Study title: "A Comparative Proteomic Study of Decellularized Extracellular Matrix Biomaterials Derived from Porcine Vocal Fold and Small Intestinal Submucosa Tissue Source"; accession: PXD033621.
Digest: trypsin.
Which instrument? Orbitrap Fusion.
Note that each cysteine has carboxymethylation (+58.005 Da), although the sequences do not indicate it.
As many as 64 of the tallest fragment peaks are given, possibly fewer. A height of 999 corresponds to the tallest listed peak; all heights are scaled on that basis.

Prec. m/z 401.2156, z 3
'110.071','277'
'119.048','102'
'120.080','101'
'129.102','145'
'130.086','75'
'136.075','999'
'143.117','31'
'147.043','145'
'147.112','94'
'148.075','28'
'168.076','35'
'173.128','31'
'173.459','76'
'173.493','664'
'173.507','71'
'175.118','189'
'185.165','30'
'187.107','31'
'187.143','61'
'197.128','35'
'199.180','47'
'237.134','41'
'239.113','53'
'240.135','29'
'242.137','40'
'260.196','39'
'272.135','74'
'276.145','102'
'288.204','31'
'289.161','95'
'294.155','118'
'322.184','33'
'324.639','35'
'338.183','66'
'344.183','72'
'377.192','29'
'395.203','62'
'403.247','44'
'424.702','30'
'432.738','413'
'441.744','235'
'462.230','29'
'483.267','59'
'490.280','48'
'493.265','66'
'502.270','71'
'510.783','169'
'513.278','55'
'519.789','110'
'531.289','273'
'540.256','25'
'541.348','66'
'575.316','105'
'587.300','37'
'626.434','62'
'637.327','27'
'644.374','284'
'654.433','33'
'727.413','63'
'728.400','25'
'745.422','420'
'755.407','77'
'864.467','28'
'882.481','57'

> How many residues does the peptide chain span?
Residue count: 10.

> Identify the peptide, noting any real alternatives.
YGVHTLEINR - firm

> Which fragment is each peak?
175.118 (y1), 289.161 (y2), 531.289 (y4), 644.374 (y5), 745.422 (y6), 882.481 (y7), 441.744 (y7^2+), 519.789 (y9^2+), 272.135 (y2-NH3), 513.278 (y4-H2O), 727.413 (y6-H2O), 728.400 (y6-NH3), 864.467 (y7-H2O), 432.738 (y7-H2O^2+), 510.783 (y9-H2O^2+), 540.256 (b5-H2O), 237.134 (int. VH), 239.113 (int. HT), 294.155 (int. GVH), 338.183 (int. VHT), 344.183 (int. TLE), 395.203 (int. GVHT), 110.071 (imm(H)), 136.075 (imm(Y))

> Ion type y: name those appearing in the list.
y1, y2, y4, y5, y6, y7 and y9.

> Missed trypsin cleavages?
No site was missed.

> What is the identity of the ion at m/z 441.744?
Peak m/z 441.744 -> y7^2+: the last 7 residues (HTLEINR), charge 2+.